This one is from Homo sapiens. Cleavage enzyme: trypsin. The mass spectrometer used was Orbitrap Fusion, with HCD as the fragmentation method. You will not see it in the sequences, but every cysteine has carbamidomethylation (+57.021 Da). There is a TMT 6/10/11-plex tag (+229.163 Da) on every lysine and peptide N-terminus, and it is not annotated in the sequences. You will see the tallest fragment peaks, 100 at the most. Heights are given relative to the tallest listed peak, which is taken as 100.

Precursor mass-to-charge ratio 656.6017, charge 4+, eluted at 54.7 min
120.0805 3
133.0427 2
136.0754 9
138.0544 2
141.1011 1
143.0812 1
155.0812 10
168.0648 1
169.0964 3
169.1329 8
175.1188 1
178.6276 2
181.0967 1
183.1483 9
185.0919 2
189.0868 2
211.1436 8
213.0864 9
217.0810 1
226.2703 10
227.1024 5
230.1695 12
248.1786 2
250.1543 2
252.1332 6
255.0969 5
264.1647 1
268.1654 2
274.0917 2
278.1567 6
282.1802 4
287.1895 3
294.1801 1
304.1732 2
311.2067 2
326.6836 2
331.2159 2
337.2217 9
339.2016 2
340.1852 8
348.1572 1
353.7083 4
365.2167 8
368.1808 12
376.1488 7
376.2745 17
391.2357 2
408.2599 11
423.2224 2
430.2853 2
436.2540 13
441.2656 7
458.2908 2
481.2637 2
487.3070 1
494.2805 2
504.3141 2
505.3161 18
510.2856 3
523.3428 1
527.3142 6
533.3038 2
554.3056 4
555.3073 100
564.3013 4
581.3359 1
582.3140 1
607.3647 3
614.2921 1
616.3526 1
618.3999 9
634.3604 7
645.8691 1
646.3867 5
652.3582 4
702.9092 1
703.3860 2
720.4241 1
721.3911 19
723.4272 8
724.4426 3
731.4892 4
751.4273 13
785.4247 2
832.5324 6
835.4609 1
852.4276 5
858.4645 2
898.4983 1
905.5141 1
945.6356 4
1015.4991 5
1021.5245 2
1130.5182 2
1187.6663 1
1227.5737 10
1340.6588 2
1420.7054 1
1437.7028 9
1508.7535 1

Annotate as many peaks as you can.
136.0754 = imm Y, 141.1011 = internal AP-CO, 155.0812 = internal PG, 169.0964 = internal AP, 183.1483 = internal PL-CO, 185.0919 = internal PD-CO, 189.0868 = internal SE-CO, 211.1436 = internal PL, 213.0864 = internal PD, 217.0810 = internal SE, 230.1695 = whole tag, 252.1332 = internal PGP, 268.1654 = internal GPL, 282.1802 = internal PLA, 287.1895 = b1, 294.1801 = internal PVP, 339.2016 = internal GPLA, 365.2167 = internal PGPL, 376.1488 = internal PDY, 376.2745 = y1, 423.2224 = internal PLPD, 436.2540 = internal PGPLA, 441.2656 = b3, 487.3070 = y2-H2O, 505.3161 = y2, 527.3142 = a4, 533.3038 = internal PGPLAP, 555.3073 = b4, 614.2921 = y8++, 616.3526 = y3-H2O, 634.3604 = y3, 652.3582 = b5, 703.3860 = y4-H2O, 721.3911 = y4, 751.4273 = b6, 852.4276 = y5, 905.5141 = b8, 1015.4991 = y6, 1130.5182 = y7, 1227.5737 = y8, 1340.6588 = y9, 1437.7028 = y10, 1508.7535 = y11

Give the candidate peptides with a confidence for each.
- GPGNPVPGPLAPLPDYMSEEK [0.99]